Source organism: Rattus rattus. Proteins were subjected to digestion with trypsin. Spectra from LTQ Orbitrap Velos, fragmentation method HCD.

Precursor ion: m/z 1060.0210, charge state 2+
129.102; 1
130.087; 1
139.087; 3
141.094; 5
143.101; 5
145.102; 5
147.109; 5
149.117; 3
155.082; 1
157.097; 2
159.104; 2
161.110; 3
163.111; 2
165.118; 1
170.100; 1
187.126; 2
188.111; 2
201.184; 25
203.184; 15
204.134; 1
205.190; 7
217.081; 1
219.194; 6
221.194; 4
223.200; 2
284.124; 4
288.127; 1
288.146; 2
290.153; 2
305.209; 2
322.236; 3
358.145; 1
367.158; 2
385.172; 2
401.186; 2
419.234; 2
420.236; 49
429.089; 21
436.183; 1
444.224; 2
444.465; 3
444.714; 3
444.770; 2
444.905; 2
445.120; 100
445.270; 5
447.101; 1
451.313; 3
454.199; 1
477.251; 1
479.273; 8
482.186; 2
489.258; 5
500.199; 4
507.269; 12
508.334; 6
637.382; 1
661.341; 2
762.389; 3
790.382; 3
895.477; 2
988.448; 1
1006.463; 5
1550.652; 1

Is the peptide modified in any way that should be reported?
Yes. Modification list: an iTRAQ 8-plex tag on the N-terminus and an iTRAQ 8-plex tag on K15.

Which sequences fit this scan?
(+304.21)-DSPGETDAFGNSEGK(+304.21) - 99%

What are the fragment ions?
284.124 int. PGE | 305.209 intact tag | 385.172 int. PGET | 420.236 b1 | 451.313 y1 | 479.273 a2 | 489.258 b2-H2O | 500.199 int. PGETD | 507.269 b2 | 508.334 y2 | 637.382 y3 | 661.341 b4 | 762.389 a5 | 790.382 b5 | 895.477 y6 | 988.448 b7-H2O | 1006.463 b7

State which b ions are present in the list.
b1, b2, b4, b5 and b7.

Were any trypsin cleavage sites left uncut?
No, none.

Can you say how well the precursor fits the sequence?
The deviation from the calculated m/z of 1060.0236 is -2.5 ppm.

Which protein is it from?
Glutaminase kidney isoform, mitochondrial (Gls, P13264, Rattus norvegicus), residues 112 to 126.